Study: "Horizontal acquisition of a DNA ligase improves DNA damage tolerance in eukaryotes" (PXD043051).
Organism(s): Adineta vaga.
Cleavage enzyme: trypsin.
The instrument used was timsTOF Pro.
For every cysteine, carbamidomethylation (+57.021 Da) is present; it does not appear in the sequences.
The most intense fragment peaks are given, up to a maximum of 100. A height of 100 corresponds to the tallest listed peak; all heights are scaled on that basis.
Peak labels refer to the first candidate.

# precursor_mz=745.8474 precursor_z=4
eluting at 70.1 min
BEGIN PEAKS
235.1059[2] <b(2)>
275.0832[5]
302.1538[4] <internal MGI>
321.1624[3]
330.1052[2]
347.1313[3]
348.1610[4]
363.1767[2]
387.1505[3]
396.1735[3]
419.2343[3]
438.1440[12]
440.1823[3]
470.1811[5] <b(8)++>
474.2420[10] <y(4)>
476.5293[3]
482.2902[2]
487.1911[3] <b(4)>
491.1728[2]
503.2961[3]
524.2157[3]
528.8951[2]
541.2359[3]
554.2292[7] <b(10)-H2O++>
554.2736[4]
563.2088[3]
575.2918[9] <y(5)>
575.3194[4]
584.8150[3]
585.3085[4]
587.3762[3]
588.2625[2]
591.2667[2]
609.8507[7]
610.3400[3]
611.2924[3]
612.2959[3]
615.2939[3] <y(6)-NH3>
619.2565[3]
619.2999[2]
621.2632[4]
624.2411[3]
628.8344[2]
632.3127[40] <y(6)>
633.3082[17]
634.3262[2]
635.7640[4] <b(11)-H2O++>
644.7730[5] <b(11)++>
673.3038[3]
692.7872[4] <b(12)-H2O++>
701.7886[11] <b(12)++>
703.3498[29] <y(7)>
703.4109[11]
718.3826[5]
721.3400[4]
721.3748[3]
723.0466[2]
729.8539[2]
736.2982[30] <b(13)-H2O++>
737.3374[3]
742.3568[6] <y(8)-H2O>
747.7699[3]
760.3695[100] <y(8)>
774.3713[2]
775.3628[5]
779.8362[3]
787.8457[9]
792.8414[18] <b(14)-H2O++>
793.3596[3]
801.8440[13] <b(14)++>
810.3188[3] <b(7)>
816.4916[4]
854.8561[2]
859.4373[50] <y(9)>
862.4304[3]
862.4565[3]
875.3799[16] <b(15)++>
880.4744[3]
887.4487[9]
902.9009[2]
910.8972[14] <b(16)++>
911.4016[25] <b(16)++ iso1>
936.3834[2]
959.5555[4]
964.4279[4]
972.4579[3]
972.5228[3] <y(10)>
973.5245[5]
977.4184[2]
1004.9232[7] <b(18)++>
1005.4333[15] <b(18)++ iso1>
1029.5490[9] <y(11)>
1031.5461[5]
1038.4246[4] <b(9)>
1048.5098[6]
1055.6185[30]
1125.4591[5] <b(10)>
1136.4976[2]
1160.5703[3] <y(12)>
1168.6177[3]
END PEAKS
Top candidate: FSHDADHEVSYNSIFAMGIVGAGTNNAR (0.99)
Mods: none | Molecular formula: C128H190N38O43S | Matched intensity: 61% | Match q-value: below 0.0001 | Observed mass: 2979.360 Da | Order taken from the database: F1-S2, H3-D4, A5-H7, S13-I14, N25-R28